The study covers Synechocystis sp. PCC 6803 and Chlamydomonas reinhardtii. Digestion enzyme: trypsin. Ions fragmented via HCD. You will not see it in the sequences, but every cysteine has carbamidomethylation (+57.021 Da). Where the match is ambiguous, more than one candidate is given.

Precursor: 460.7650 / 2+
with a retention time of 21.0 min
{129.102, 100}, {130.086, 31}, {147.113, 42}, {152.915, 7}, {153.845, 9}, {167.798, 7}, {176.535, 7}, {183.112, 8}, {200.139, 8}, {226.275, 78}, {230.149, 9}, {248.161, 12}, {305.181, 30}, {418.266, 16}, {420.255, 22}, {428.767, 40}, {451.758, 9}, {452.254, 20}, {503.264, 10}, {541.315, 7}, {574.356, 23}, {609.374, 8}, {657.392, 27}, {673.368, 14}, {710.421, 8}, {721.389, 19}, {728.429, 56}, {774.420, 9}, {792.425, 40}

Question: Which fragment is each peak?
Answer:
129.10,y1-H2O
130.09,y1-NH3
147.11,y1
183.11,b2-NH3
200.14,b2
230.15,y2-H2O
248.16,y2
305.18,y3
418.27,y4
428.77,prec-CH4SO 2+
451.76,prec-H2O 2+
452.25,prec-NH3 2+
503.26,b5
574.36,y6
609.37,b7-CH4SO
657.39,y7-CH4SO
673.37,b7
710.42,b8-CH4SO
721.39,y7
728.43,y8-CH4SO
774.42,b8
792.43,y8

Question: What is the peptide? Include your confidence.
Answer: KAM[Oxidation]GVLGTK
Certainty: very strong

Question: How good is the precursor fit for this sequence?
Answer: Calculation gives m/z 460.7653, hence an error of -0.7 ppm.

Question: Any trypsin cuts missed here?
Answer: 1, after K1.

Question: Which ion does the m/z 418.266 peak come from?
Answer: m/z 418.266 is y4: the last 4 residues (LGTK), charge 1+.

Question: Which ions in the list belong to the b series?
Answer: b2, b5, b7 and b8.